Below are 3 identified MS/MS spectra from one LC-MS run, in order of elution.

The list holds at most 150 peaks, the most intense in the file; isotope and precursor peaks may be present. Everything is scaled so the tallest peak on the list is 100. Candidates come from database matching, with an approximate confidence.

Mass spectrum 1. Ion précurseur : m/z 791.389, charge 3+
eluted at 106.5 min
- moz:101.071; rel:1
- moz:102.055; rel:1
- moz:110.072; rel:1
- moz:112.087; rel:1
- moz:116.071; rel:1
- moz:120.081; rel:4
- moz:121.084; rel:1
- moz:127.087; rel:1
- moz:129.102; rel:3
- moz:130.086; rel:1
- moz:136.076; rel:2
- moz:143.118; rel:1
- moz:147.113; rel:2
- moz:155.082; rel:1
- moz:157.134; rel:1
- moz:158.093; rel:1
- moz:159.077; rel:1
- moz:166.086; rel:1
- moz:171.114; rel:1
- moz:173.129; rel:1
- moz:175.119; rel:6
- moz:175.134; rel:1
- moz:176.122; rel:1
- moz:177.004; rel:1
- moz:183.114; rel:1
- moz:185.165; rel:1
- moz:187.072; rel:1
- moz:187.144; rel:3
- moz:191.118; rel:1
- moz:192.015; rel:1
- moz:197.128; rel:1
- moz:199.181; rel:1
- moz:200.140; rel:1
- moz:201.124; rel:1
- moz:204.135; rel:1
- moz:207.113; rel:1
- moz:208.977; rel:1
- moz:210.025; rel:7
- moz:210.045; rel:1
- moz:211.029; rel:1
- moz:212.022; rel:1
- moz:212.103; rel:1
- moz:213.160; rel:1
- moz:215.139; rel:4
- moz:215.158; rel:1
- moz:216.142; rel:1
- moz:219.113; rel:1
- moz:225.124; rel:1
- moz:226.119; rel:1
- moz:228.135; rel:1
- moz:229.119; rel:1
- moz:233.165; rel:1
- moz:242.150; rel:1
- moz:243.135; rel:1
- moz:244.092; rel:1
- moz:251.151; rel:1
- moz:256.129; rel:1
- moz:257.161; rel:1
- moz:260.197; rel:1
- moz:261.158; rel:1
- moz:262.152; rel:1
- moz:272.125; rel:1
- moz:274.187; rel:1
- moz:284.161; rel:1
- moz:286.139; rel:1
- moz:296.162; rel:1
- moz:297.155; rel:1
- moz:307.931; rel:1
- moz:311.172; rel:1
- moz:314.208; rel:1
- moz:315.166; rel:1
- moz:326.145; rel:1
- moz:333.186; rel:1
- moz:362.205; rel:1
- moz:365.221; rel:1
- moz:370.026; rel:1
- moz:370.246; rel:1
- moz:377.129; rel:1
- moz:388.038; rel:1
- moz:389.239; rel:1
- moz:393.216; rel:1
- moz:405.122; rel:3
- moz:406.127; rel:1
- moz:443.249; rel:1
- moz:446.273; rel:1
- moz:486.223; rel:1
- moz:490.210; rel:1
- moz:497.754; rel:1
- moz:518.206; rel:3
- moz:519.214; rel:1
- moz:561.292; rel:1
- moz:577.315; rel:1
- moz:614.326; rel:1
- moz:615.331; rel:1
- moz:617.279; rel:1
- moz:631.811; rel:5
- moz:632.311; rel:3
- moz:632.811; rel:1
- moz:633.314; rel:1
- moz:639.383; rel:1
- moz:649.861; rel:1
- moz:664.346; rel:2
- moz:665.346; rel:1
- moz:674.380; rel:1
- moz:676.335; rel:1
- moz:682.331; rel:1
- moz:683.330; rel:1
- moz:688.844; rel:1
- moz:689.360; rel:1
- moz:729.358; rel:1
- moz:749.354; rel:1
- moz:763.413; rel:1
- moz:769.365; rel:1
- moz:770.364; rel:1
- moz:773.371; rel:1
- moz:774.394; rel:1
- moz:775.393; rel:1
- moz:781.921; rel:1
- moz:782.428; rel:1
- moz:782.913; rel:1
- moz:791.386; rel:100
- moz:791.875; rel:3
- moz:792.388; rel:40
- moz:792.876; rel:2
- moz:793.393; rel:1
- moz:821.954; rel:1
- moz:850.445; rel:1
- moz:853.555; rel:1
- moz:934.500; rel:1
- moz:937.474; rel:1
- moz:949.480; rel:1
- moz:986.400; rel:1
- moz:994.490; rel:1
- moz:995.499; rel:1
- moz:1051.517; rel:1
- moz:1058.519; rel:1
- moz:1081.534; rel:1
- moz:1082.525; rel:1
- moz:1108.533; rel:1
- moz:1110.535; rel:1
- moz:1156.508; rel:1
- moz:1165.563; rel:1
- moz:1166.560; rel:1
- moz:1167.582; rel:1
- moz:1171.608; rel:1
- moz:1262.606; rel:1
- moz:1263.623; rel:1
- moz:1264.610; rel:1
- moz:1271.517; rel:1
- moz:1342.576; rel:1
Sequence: TLVESSTSGFTPGGGGSSVSMIASR
Match confidence: near certain
Modifications: none | Elemental formula: C98H162N28O38S
Fragment ions: 791.386 = precursor^3; 175.119 = y1; 631.811 = y14^2; 215.139 = b2; 120.081 = F immonium; 632.311 = y14^2+i; 187.144 = a2; 664.346 = y6; 1262.606 = y14; 632.811 = y14^2+2i; 333.186 = y3; 197.128 = b2-18; 850.445 = y8; 682.331 = y15^2; 763.413 = y7; 212.103 = internal PGG; 1165.563 = y13; 665.346 = y6+i; 994.490 = y10; 1166.560 = y13+i; 1264.610 = b13; 633.314 = y14^2+3i; 158.093 = y1-17; 1108.533 = y12; 102.055 = E immonium; 446.273 = y4; 577.315 = y5; 1051.517 = y11; 497.754 = y10^2; 314.208 = b3; 262.152 = y2; 995.499 = y10+i; 1110.535 = b11; 443.249 = b4; 256.129 = internal TPG; 326.145 = internal PGGGG; 121.084 = F immonium+i; 176.122 = y1+i; 937.474 = y9; 112.087 = R-17 immonium; 216.142 = b2+i

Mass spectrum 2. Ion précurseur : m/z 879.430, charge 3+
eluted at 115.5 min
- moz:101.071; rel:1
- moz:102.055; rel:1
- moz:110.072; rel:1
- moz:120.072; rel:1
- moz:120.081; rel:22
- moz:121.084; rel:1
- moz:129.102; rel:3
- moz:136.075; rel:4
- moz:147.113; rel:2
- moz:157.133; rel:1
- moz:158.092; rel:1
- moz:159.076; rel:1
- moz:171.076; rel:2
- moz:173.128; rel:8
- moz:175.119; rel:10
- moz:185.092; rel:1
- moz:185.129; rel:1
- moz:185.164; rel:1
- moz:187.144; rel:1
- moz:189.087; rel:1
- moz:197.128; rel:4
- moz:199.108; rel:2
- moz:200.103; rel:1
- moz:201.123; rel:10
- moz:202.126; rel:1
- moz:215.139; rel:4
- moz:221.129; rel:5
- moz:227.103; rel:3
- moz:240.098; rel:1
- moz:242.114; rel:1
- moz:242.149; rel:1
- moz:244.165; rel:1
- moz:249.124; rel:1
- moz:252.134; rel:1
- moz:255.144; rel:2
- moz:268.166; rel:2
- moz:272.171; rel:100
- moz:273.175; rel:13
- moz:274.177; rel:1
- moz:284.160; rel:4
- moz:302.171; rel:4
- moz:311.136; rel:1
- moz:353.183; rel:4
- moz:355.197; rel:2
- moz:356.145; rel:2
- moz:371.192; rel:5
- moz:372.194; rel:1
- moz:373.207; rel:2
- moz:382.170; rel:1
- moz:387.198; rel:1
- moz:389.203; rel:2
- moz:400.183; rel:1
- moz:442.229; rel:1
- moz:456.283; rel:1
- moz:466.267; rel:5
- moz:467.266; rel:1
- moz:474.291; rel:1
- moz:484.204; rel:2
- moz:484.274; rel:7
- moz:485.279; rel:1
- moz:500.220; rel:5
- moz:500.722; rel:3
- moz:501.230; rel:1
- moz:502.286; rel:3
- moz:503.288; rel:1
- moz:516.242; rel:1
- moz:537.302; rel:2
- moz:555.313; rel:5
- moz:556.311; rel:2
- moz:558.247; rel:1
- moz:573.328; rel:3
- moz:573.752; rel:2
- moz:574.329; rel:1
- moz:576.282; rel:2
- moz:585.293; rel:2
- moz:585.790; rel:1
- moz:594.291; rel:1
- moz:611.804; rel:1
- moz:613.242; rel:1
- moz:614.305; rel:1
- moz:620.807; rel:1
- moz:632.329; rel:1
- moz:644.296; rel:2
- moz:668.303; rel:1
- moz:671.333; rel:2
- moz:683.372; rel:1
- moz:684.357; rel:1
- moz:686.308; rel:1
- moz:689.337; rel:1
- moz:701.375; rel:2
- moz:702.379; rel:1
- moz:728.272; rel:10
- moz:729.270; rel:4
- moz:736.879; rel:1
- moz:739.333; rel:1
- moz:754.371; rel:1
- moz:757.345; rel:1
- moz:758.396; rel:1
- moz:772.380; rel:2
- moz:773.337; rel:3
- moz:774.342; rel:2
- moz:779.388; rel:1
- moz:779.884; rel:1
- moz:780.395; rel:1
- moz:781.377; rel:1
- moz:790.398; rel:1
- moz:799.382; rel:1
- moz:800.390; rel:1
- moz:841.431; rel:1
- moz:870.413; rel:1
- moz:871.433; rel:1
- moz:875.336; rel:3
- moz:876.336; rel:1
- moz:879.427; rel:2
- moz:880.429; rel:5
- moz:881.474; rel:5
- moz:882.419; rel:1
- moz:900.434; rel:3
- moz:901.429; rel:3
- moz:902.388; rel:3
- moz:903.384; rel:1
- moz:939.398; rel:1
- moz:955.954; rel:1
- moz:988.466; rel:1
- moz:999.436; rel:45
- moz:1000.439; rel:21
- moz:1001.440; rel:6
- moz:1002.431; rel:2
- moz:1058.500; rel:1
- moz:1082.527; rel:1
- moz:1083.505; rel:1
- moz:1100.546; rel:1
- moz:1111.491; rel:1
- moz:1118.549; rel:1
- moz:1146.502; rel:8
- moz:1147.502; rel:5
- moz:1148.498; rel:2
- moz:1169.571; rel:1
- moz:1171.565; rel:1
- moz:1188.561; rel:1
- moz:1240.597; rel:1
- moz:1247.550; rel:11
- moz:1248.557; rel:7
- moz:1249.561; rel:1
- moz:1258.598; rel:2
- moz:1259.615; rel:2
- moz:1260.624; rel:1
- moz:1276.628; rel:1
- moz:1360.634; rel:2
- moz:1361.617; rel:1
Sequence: SLTSLAQGTGTTSAITFPEEQEDPR
Match confidence: near certain
Modifications: none | Elemental formula: C111H178N30O44
Fragment ions: 272.171 = y2; 999.436 = y8; 120.081 = F immonium; 1000.439 = y8+i; 273.175 = y2+i; 1247.550 = y10; 201.123 = b2; 728.272 = internal PEEQED; 175.119 = y1; 173.128 = a2; 1146.502 = y9; 1248.557 = y10+i; 484.274 = b5-18; 1001.440 = y8+2i; 1147.502 = y9+i; 371.192 = b4-18; 555.313 = b6-18; 500.220 = y8^2; 221.129 = internal TF-28; 302.171 = b3; 215.139 = internal LT; 729.270 = internal PEEQED+i; 197.128 = internal LT-18; 284.160 = b3-18; 502.286 = b5; 227.103 = internal PE; 500.722 = y8^2+i; 773.337 = y6; 573.328 = b6; 902.388 = y7; 701.375 = b7; 644.296 = y5; 373.207 = internal TSLA; 1360.634 = y11; 356.145 = internal PEE; 255.144 = y2-17; 389.203 = b4; 774.342 = y6+i; 1148.498 = y9+2i; 879.427 = precursor^3; 171.076 = internal TS-18; 199.108 = internal PE-28; 573.752 = y9^2; 484.204 = internal PEEQ; 1249.561 = y10+2i; 274.177 = y2+2i; 187.144 = internal LT-28; 485.279 = b5-18+i; 157.133 = internal LA-28; 387.198 = y3; 841.431 = b9-18; 159.076 = internal GT; 903.384 = y7+i; 683.372 = b7-18; 101.071 = Q immonium; 1276.628 = b14; 613.242 = internal PEEQE; 702.379 = b7+i; 1188.561 = b13-17; 574.329 = b6+i; 372.194 = b4-18+i; 158.092 = y1-17; 503.288 = b5+i; 684.357 = b7-17; 516.242 = y4; 200.103 = internal AQ; 121.084 = F immonium+i; 474.291 = a5; 189.087 = internal TS; 102.055 = E immonium; 758.396 = b8; 185.129 = internal LA; 202.126 = b2+i; 1100.546 = b12-18; 249.124 = internal TF

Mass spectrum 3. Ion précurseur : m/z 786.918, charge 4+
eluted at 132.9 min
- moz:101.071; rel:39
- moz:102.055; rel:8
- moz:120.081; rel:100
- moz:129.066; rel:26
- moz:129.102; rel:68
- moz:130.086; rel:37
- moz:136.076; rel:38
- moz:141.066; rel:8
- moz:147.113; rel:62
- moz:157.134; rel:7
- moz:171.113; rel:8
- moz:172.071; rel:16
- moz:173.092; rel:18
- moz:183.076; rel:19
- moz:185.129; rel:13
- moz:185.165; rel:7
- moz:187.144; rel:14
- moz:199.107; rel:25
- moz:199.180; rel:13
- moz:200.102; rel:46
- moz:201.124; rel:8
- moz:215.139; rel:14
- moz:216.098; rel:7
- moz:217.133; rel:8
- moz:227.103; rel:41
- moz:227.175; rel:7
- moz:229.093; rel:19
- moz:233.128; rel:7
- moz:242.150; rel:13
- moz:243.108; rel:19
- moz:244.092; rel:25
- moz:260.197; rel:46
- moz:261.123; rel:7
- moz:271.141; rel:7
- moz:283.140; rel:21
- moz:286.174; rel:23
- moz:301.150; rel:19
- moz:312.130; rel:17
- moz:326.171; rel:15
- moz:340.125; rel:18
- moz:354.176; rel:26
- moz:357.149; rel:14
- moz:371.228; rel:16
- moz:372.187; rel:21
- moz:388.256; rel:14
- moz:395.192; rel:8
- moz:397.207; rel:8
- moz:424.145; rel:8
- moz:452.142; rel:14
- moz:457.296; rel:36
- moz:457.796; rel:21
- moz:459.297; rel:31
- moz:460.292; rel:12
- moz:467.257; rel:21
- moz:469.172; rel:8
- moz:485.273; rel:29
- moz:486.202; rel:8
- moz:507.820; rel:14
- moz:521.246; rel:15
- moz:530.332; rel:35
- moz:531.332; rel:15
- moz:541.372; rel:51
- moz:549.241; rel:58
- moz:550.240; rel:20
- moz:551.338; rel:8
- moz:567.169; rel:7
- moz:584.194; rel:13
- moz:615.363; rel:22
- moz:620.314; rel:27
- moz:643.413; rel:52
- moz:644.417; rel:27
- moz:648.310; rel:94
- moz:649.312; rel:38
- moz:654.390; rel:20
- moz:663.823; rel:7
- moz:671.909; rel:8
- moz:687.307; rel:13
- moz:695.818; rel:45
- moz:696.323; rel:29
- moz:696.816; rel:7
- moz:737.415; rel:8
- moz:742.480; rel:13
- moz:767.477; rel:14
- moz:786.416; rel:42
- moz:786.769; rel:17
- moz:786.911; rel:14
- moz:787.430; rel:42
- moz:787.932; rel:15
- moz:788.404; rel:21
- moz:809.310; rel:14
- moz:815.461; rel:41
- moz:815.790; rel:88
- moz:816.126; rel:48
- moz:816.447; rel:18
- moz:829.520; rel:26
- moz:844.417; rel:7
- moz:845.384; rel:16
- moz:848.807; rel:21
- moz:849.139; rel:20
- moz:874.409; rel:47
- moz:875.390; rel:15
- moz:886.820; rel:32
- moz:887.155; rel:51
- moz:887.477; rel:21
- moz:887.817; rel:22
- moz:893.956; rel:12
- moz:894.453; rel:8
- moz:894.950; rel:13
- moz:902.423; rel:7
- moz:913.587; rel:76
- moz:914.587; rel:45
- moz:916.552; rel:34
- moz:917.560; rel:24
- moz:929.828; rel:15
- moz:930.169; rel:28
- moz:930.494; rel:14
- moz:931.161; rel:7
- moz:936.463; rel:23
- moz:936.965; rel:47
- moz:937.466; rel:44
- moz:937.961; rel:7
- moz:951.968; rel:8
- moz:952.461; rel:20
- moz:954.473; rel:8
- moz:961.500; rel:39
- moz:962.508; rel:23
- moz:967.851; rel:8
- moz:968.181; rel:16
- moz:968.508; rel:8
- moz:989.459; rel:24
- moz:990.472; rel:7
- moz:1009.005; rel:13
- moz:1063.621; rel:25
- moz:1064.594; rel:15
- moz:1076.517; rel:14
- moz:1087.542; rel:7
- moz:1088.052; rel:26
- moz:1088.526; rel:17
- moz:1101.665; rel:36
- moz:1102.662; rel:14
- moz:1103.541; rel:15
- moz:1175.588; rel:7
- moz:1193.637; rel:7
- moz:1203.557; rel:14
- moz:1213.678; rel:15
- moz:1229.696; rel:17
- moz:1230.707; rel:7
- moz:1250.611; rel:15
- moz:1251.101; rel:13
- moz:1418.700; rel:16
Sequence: AGNNEDVSFSRPADLDLIQSTPFKPLALK isolated at M+1
Match confidence: very likely
Modifications: none | Elemental formula: C140H223N37O45
Fragment ions: 120.081 = F immonium; 815.790 = y22^3+i; 913.587 = y8; 129.102 = y1-18; 147.113 = y1; 887.155 = y24^3+i; 541.372 = y5; 816.126 = y22^3+2i; 260.197 = y2; 914.587 = y8+i; 815.461 = y22^3; 101.071 = a2; 130.086 = y1-17; 457.296 = y8^2; 1101.665 = y10; 886.820 = y24^3; 930.169 = y25^3+i; 129.066 = b2; 615.363 = y11^2; 457.796 = y8^2+i; 243.108 = b3; 340.125 = b4-17; 968.181 = y26^3+i; 1213.678 = y22-18^2; 929.828 = y25^3; 507.820 = y9^2; 1102.662 = y10+i; 357.149 = b4; 584.194 = b6-17; 102.055 = E immonium; 469.172 = b5-17; 397.207 = internal PADL; 671.909 = y12^2; 967.851 = y26^3; 968.508 = y26^3+2i; 551.338 = y10^2; 737.415 = y20^3
Probable second peptide in the scan: AQTALPYAM[Oxidation]NSEFSSVLAAQLK, 3+, precursor 786.07. Ions: 200.102 = b2; 301.150 = b3; 372.187 = b4; 388.256 = y3; 485.273 = b5; 530.332 = y5; 643.413 = y6; 742.480 = y7

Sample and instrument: Source species: Homo sapiens. Recorded for this sample: strain: primary erythroid progenitor (CFU-E) cells; material: whole cell lysate; clinical group: healthy donor; treatment: unstimulated, growth factor deprived; method: label-free LC-MS/MS, Q Exactive. Acquired with HCD fragmentation.